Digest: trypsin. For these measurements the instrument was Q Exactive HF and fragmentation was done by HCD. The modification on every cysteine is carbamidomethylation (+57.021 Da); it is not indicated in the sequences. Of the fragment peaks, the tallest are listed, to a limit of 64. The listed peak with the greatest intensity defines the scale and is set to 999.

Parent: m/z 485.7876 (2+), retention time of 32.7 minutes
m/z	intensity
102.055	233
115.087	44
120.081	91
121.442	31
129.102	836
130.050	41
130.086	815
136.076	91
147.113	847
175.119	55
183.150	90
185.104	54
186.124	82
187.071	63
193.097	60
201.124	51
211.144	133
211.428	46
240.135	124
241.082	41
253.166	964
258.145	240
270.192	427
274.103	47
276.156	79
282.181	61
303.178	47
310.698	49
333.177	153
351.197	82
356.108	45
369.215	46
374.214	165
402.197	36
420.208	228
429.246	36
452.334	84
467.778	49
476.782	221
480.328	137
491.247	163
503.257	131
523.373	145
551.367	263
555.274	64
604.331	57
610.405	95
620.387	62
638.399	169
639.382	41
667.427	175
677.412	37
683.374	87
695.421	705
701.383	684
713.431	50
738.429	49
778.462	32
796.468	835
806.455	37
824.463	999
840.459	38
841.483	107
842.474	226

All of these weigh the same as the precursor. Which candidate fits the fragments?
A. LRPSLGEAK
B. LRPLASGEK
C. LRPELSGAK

Choice B (LRPLASGEK).

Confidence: almost certain
Fragment matches: 147.113: y1; 276.156: y2; 333.177: y3; 420.208: y4; 491.247: y5; 604.331: y6; 701.383: y7; 351.197: y7(2+); 429.246: y8(2+); 270.192: b2; 480.328: b4; 551.367: b5; 638.399: b6; 695.421: b7; 824.463: b8; 129.102: y1-H2O; 130.086: y1-NH3; 258.145: y2-H2O; 402.197: y4-H2O; 683.374: y7-H2O; 840.459: y8-NH3; 253.166: b2-NH3; 620.387: b6-H2O; 310.698: b6-H2O(2+); 677.412: b7-H2O; 806.455: b8-H2O; 452.334: a4; 523.373: a5; 610.405: a6; 667.427: a7; 796.468: a8; 476.782: parent-H2O(2+); 183.150: int PL-CO; 187.071: int GE; 211.144: int PL; 274.103: int SGE; 282.181: int PLA; 369.215: int PLAS; 555.274: int PLASGE; 102.055: imm(E)